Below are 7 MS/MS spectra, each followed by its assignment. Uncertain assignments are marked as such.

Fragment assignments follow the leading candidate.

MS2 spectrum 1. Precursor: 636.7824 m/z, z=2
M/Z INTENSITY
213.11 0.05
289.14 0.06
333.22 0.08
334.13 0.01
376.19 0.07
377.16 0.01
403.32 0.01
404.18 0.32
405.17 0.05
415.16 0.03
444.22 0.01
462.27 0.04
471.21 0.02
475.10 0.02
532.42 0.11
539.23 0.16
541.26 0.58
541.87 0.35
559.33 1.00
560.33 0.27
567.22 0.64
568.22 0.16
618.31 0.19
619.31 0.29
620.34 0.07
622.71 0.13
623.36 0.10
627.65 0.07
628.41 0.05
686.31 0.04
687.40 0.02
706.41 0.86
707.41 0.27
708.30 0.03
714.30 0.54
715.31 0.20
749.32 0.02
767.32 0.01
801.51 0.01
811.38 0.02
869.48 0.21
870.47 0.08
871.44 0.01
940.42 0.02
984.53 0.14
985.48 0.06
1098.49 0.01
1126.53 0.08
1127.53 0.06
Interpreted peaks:
289.14: b2
333.22: y2
376.19: a3
404.18: b3
405.17: b3 isotope
462.27: y3
532.42: y8-H2O++
539.23: a4
541.26: y8++
559.33: y4
560.33: y4 isotope
567.22: b4
568.22: b4 isotope
686.31: a5
706.41: y5
707.41: y5 isotope
714.30: b5
715.31: b5 isotope
811.38: b6
869.48: y6
870.47: y6 isotope
940.42: b7
984.53: y7
985.48: y7 isotope
1126.53: b8
1127.53: b8 isotope
Candidates, best first:
- [Formyl]-YPDYFPEWK (90%)

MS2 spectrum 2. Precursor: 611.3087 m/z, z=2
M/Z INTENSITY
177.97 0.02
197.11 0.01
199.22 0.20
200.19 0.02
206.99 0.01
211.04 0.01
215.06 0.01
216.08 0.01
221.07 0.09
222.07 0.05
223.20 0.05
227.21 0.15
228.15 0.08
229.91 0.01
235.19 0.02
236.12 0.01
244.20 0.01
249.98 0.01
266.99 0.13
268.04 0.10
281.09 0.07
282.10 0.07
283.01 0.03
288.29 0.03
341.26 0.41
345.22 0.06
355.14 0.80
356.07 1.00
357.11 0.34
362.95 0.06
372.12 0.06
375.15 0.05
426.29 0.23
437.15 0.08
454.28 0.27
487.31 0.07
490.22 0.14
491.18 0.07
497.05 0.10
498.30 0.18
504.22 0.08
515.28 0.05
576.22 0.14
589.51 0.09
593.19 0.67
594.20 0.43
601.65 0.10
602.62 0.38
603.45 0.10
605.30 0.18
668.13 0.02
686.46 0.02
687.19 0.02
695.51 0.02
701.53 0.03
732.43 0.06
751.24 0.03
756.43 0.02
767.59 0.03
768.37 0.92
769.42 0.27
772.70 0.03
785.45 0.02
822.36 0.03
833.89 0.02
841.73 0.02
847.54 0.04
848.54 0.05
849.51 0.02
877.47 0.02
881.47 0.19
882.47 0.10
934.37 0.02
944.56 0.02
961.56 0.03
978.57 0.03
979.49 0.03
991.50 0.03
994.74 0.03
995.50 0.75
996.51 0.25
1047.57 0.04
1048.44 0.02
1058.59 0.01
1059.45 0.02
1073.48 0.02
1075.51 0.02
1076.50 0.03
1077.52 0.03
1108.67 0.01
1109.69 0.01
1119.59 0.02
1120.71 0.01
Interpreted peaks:
199.22: a2
227.21: b2
341.26: b3
375.15: y3
426.29: a4
454.28: b4
490.22: y4
498.30: y8++
602.62: precursor-H2O++
605.30: y5
732.43: b6
751.24: y6-NH3
768.37: y6
769.42: y6 isotope
847.54: b7
881.47: y7
882.47: y7 isotope
961.56: b8
995.50: y8
996.51: y8 isotope
1047.57: a9
1075.51: b9
Candidates, best first:
- LLNLYN[Deamidated]DNNK (99%)

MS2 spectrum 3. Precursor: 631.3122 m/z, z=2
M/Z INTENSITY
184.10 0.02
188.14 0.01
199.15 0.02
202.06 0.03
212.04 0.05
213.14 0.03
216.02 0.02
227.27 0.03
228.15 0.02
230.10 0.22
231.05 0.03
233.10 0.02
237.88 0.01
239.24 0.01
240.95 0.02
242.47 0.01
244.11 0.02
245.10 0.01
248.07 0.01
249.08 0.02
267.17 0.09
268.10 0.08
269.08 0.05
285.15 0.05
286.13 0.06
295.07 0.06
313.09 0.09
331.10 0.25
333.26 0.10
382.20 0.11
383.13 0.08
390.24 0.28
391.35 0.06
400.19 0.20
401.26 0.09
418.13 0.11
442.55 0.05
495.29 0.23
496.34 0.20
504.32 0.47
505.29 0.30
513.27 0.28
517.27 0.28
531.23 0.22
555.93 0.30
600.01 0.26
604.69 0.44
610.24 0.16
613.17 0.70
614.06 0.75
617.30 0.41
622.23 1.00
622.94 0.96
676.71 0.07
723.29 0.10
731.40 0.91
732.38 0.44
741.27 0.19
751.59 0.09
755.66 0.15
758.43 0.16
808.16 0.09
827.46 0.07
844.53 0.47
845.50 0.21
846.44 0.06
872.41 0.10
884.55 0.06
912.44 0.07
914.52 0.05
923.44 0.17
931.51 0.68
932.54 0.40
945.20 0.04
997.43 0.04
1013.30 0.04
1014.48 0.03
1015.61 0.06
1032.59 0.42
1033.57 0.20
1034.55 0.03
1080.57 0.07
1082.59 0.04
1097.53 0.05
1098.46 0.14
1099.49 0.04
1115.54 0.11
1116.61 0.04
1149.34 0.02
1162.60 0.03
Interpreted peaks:
202.06: a2
212.04: b2-H2O
230.10: b2
313.09: b3-H2O
331.10: b3
333.26: y2
390.24: y3
391.35: y3 isotope
400.19: b4-H2O
418.13: b4
504.32: y4
513.27: b5-H2O
517.27: y9++
531.23: b5
617.30: y5
622.23: precursor-H2O++
731.40: y6
732.38: y6 isotope
741.27: b7-NH3
758.43: b7
827.46: y7-NH3
844.53: y7
845.50: y7 isotope
872.41: b8
912.44: b9-NH3
914.52: y8-NH3
931.51: y8
932.54: y8 isotope
1015.61: y9-NH3
1032.59: y9
1033.57: y9 isotope
1097.53: b10-H2O
1098.46: b10-NH3
1099.49: b10-NH3 isotope
1115.54: b10
1116.61: b10 isotope
Candidates, best first:
- NN[Deamidated]TSLNINGWK (50%)
- N[Deamidated]NTSLNINGWK (45%)
Too few site-determining ions to place the modification firmly.

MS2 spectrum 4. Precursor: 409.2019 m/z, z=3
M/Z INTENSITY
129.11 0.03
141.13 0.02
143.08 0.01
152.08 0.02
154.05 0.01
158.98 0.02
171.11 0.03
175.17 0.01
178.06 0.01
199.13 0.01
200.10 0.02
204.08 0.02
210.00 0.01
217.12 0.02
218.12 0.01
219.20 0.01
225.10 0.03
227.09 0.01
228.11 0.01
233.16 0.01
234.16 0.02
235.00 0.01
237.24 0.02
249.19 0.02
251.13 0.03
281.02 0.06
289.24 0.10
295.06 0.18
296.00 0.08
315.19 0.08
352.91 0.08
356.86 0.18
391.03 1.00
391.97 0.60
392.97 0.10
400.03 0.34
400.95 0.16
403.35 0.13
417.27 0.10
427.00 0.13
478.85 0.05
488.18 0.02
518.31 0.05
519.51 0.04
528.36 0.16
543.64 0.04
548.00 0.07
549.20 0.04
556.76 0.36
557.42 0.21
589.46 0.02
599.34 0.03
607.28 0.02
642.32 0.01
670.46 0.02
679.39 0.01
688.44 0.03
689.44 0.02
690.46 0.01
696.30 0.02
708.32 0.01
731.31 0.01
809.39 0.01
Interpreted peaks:
171.11: b2
289.24: y2
403.35: precursor-H2O+++
417.27: y3
478.85: y7++
528.36: y8++
556.76: y9++
Candidates, best first:
- LGVHED[Carbamidomethyl]TQNR (55%)
- LGVHE[Carbamidomethyl]DTQNR (15%)
- LGVH[Carbamidomethyl]EDTQNR (5%)
Too few site-determining ions to place the modification firmly.

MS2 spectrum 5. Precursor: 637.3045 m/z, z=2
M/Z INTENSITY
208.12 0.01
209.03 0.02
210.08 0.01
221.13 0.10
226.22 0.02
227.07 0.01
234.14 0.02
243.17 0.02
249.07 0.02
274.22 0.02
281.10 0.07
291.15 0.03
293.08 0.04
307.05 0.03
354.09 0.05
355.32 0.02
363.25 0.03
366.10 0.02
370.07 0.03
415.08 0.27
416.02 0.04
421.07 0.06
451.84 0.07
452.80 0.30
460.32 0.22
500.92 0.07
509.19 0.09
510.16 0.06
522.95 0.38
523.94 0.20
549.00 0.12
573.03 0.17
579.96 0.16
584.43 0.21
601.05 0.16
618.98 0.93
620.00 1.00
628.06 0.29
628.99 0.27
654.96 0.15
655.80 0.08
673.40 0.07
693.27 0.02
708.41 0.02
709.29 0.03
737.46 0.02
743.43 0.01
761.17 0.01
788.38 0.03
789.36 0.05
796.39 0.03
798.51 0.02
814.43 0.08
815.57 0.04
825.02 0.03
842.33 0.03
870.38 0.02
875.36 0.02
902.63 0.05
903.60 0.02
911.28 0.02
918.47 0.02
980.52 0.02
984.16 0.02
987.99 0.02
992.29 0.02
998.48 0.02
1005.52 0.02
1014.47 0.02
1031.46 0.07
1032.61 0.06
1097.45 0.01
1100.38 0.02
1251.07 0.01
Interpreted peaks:
354.09: b3-H2O
363.25: y3
451.84: y8++
460.32: y4
628.06: precursor-H2O++
673.40: y6
788.38: y7
796.39: b7-H2O
814.43: b7
815.57: b7 isotope
980.52: b9-H2O
998.48: b9
1031.46: y9
Candidates, best first:
- NKENDNVPST[Formyl]K (85%)
- NKENDNVPS[Formyl]TK (5%)
Too few site-determining ions to place the modification firmly.

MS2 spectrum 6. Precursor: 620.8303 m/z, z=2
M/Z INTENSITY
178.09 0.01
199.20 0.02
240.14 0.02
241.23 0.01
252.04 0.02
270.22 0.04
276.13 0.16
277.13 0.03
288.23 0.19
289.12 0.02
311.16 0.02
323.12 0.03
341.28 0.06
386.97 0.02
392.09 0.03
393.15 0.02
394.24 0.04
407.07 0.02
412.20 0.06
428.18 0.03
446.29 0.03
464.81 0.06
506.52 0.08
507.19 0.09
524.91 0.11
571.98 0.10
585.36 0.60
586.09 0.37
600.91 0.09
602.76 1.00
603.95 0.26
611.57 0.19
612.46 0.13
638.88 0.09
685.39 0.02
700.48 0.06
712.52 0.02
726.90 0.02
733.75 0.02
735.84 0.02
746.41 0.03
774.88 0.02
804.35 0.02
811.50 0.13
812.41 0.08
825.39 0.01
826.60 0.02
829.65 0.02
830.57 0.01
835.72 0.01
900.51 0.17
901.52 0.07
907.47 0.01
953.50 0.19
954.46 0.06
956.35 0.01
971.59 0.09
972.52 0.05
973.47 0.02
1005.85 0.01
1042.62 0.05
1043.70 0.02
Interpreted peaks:
288.23: y2
323.12: b4-H2O
341.28: b4
394.24: b5-H2O
412.20: b5
700.48: y6
811.50: y7-H2O
900.51: y8
901.52: y8 isotope
953.50: b10
971.59: y9
972.52: y9 isotope
1042.62: y10
1043.70: y10 isotope
Candidates, best first:
- TPAAAT[Formyl]SPIDIR (85%)

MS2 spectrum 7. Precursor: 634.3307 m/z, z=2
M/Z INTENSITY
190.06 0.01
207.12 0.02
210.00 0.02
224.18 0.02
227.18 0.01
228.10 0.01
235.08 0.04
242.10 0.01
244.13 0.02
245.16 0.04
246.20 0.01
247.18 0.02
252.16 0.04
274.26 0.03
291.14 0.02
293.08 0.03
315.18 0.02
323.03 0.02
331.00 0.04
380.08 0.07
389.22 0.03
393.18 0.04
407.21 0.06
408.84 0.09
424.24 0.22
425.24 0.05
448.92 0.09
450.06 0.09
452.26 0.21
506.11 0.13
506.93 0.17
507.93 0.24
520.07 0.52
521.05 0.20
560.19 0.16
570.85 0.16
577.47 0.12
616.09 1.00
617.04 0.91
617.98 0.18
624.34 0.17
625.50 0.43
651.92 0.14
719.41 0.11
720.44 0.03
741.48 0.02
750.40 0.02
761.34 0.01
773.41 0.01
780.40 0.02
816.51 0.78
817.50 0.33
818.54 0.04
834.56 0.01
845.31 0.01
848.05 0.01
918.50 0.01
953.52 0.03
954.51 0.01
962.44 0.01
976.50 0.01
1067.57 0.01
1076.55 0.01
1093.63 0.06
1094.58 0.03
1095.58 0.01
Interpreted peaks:
315.18: b3
408.84: y6++
424.24: a4
452.26: b4
625.50: precursor-H2O++
719.41: y5
720.44: y5 isotope
816.51: y6
817.50: y6 isotope
953.52: y7
954.51: y7 isotope
1093.63: b9
1094.58: b9 isotope
Candidates, best first:
- SINHPPD[Carbamidomethyl]FKR (65%)
- SINHPPDFK[Carbamidomethyl]R (10%)
Too few site-determining ions to place the modification firmly.

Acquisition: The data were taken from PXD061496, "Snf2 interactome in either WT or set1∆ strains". The sample was sourced from Saccharomyces cerevisiae. The study asks whether the histone H3K4 methyltransferase complex SET1C/COMPASS interacts with and methylates the SWI/SNF remodeler subunit Snf2 in vivo. GFP-tagged Snf2 was affinity-purified with GFP nanobodies from wild-type and set1 deletion yeast strains (three biological replicates each, plus untagged controls), and co-purifying proteins and modifications were identified by LC-MS/MS. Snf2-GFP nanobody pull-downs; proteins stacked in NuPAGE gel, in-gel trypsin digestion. Enzymatic digestion was performed using trypsin. For these measurements the instrument was Orbitrap Fusion. Fragments were measured at unit resolution, so match them within 0.5 m/z.